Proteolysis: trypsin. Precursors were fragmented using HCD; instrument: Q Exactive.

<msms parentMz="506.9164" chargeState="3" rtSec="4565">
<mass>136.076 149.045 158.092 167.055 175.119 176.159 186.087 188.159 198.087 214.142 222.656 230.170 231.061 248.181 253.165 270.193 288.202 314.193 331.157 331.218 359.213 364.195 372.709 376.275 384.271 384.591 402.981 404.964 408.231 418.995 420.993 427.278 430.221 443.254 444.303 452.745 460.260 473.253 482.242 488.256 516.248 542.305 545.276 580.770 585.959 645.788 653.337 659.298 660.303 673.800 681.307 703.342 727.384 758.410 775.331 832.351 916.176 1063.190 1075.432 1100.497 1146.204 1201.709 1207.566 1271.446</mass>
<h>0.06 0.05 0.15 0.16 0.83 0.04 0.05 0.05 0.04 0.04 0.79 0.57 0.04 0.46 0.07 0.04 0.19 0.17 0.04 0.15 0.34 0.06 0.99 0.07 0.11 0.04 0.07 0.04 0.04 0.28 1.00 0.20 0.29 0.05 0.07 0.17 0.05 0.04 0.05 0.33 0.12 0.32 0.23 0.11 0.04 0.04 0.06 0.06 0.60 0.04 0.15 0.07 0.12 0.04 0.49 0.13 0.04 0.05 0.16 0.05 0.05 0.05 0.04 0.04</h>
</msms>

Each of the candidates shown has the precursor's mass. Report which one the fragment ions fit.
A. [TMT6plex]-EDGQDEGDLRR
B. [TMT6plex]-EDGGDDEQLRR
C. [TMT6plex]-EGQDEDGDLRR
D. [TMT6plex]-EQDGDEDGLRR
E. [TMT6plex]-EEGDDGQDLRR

E, peptide [TMT6plex]-EEGDDGQDLRR. In terms of matched b and y ions, the counts are 7 for A, 7 for B, 7 for C, 7 for D and 15 for E.

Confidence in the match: 99%
Fragment ions: 158.09: y1-NH3, 175.12: y1, 186.09: internal GQ, 214.14: y3-NH3++, 222.66: y3++, 230.17: cleaved tag, 231.06: internal DD, 270.19: internal LR, 314.19: y2-NH3, 331.22: y2, 359.21: b1, 364.20: y6-NH3++, 372.71: y6++, 427.28: y3-NH3, 430.22: y7++, 444.30: y3, 460.26: a2, 488.26: b2, 516.25: y9++, 542.31: y4-NH3, 545.28: b3, 580.77: y10++, 660.30: b4, 727.38: y6-NH3, 775.33: b5, 832.35: b6, 1075.43: b8